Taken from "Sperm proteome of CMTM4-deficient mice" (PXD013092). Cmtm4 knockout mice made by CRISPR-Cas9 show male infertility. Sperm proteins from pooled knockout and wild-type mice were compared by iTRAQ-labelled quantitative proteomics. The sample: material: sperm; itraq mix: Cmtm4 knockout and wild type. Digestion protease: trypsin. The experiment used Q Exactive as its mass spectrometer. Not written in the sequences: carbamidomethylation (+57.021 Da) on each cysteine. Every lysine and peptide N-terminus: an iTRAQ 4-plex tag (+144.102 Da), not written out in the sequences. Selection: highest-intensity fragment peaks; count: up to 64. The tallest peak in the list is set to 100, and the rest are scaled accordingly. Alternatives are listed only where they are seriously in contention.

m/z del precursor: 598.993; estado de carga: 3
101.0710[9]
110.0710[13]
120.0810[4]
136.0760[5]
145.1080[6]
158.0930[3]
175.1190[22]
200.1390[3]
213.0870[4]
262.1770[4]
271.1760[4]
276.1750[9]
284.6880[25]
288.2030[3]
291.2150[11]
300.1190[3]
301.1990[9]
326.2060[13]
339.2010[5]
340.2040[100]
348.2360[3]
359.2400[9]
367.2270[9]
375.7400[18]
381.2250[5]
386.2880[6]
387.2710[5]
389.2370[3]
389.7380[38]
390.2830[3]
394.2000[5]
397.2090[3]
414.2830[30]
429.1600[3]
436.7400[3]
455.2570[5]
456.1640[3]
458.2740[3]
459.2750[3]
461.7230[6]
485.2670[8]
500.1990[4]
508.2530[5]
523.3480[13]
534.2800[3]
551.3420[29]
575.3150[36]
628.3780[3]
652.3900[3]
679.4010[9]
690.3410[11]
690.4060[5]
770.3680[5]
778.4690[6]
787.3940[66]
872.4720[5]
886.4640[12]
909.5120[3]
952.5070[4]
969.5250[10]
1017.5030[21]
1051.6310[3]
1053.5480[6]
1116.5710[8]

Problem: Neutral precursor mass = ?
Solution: Mass (neutral) 1793.957 Da, computed as (m/z − 1.00728) × 3.

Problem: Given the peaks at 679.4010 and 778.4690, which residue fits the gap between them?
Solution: Peak-to-peak difference 99.0680; matches valine (V), residue mass 99.0684.

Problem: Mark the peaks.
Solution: immonium Q 101.07, immonium H 110.07, intact tag 145.11, y1-NH3 158.09, y1 175.12, int. PD 213.09, y2-NH3 271.18, b4^2 276.18, y2 288.20, int. PDS 300.12, b2 301.20, b5^2 340.20, y3 359.24, b6-NH3^2 381.23, a3 386.29, b6^2 389.74, y7^2 394.20, b3 414.28, int. PDSE 429.16, b7^2 455.26, int. PDSEA 500.20, a4 523.35, b4 551.34, y5 575.32, b5 679.40, y6 690.34, y7-NH3 770.37, b6 778.47, y7 787.39, y8 886.46, b7 909.51, y9 1017.50, y10 1116.57

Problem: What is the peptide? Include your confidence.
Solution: GVLHQVMVPDSEALR
Est. probability: 99%